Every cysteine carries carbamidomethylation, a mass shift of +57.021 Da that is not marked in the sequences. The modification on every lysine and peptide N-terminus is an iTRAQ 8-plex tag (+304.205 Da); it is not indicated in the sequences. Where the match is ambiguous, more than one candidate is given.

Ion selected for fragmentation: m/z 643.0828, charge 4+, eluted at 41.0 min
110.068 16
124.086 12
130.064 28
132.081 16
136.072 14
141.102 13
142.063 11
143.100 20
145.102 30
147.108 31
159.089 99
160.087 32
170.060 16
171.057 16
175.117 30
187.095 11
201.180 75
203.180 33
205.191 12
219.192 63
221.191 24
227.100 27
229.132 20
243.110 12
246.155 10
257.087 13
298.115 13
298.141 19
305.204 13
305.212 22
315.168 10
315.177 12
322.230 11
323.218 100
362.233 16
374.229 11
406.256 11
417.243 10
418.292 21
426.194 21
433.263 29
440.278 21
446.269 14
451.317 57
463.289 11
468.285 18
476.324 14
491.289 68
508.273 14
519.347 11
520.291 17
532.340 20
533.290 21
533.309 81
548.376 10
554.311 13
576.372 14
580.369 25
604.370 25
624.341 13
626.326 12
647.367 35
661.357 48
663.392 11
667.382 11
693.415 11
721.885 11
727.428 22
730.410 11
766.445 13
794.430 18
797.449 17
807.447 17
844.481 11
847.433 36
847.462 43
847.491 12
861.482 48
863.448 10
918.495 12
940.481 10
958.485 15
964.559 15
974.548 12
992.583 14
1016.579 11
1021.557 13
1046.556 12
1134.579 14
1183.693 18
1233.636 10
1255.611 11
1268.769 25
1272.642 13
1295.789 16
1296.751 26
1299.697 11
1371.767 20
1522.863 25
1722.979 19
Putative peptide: QVDFLNWEVTDHNLHELR, 90%
PTMs: only the fixed ones
Formula: C108[13C]7H173N32[15N]O34
Mass error: -0.3 ppm
Explained intensity: 15%
Bonds covered: 11 of 17
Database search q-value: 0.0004
Source protein: U3 small nucleolar ribonucleoprotein protein IMP3 (Imp3, Q921Y2)
Fragment ions:
159.089 Imm-W
175.117 y1
305.212 whole tag
417.243 y3
532.340 b2
554.311 y4
647.367 b3
667.382 y5
766.445 a4
794.430 b4
918.495 y7
1021.557 b6
1134.579 y9
1233.636 y10

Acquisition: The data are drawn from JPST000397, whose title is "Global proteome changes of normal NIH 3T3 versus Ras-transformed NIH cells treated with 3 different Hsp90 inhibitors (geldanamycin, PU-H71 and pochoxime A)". Organism of origin: Mus musculus. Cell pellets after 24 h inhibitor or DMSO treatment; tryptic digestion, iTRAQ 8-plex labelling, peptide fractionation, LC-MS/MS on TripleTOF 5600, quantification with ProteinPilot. Conditions of this sample: material: cultured fibroblast cells; time: 24 h treatment; medium: DMEM with 10% fetal bovine serum; mixed in run: normal NIH-3T3 and Ras-transformed NIH-3T3 cells treated with vehicle (DMSO), geldanamycin, PU-H71 or pochoxime A. The proteins had been digested by trypsin. MS instrument: TripleTOF 5600.